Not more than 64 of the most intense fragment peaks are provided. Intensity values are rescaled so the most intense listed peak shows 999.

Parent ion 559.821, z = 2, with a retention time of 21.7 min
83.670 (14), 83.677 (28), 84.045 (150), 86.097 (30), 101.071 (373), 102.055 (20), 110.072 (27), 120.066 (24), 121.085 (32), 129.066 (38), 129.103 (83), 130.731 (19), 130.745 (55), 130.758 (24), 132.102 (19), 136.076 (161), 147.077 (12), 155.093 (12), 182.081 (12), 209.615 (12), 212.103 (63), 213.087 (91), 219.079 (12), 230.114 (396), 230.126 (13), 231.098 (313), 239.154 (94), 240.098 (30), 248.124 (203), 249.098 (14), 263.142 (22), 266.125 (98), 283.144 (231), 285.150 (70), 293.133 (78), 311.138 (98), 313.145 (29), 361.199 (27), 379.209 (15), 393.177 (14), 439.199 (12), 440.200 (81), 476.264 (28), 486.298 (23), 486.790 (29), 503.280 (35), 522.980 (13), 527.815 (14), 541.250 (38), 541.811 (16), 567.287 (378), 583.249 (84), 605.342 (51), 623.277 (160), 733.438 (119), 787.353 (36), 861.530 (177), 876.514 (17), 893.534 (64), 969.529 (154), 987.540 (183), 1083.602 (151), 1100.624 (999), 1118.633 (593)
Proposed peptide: EQKKRVSMI
Match probability: 99%
Elemental formula: C47H87N15O14S
Calculated monoisotopic mass: 1117.6278 Da
Bonds covered: 5 of 8
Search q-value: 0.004
Protein match: Alpha-adducin (ADD1, P35611)
Assignments: {"132.102": "y1+", "263.142": "y2+", "605.342": "y5+", "733.438": "y6+", "861.530": "y7+", "987.540": "b8+", "486.298": "y8-H2O++", "486.790": "y8-NH3++", "240.098": "b2-H2O+", "969.529": "b8-H2O+", "102.055": "a1+", "230.114": "a2+", "1118.633": "precursor+", "84.045": "Imm-E-H2O", "86.097": "Imm-L/I", "101.071": "Imm-Q"}

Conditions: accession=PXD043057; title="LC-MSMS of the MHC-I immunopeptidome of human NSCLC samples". Taxonomy: Homo sapiens. Note that the peptides were measured with no protease digestion. The peptides were measured on orbitrap.